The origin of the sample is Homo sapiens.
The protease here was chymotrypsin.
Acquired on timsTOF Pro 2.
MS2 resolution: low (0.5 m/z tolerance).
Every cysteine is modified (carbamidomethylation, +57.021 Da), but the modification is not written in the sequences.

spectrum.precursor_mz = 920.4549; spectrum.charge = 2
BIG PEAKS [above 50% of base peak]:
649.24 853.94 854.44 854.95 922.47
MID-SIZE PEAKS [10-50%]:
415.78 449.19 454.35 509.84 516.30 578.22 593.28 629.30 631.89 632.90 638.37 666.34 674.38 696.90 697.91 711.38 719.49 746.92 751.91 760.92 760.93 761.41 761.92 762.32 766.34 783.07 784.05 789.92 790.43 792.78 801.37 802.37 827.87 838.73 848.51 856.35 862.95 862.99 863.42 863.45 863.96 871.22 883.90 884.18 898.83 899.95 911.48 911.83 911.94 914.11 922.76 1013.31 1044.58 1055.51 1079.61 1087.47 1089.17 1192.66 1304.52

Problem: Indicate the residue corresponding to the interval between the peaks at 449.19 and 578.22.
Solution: Difference 129.03, in line with glutamate (E) (residue mass 129.04).

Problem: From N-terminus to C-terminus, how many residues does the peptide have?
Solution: Residue count: 16.

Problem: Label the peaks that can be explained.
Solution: 449.19 y4; 454.35 b4; 578.22 y5; 649.24 y6; 719.49 b6; 762.32 y7; 848.51 b7; 853.94 b15^2; 911.48 precursor-H2O^2

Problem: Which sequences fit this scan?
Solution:
1. RVVVHKETELAEEGED (confidence 99%)